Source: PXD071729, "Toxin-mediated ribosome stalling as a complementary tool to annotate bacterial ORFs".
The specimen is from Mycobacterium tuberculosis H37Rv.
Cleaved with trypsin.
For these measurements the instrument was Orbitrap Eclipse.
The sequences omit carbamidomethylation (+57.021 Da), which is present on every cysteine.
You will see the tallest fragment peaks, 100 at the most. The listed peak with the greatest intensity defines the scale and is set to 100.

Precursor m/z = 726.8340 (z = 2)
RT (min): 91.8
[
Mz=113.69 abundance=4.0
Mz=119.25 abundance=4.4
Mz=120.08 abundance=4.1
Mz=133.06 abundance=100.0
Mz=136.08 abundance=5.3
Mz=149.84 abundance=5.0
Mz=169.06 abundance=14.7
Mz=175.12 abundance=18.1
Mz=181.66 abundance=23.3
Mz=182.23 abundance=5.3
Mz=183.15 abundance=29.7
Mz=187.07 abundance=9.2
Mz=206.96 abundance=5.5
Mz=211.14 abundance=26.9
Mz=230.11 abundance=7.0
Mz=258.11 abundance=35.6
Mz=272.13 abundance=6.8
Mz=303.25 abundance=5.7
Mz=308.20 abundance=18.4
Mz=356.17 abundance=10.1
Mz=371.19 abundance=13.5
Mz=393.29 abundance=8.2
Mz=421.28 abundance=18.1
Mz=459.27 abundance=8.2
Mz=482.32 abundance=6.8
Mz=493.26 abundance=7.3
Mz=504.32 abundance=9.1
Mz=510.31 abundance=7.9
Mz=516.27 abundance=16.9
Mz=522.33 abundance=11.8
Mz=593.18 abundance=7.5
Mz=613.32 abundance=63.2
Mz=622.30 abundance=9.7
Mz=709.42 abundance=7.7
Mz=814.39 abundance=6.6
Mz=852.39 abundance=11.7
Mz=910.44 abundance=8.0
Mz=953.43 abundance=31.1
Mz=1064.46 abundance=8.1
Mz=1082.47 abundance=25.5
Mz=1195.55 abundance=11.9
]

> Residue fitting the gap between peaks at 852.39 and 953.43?
Here the gap is 101.04, a match for threonine (T) with its residue mass of 101.05.

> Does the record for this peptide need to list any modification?
Yes. Modification entry: acetylation on the N-terminus.

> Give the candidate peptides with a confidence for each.
1. [Acetyl]-SGALETTEEFGNR (very high)

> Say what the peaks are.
[(120.08, "immonium F"), (169.06, "b2-H2O"), (175.12, "y1"), (187.07, "b2"), (230.11, "a3"), (258.11, "b3"), (371.19, "b4"), (493.26, "y4"), (622.30, "y5"), (852.39, "y7"), (953.43, "y8"), (1064.46, "y9-H2O"), (1082.47, "y9"), (1195.55, "y10")]

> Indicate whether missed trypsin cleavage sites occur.
No, none.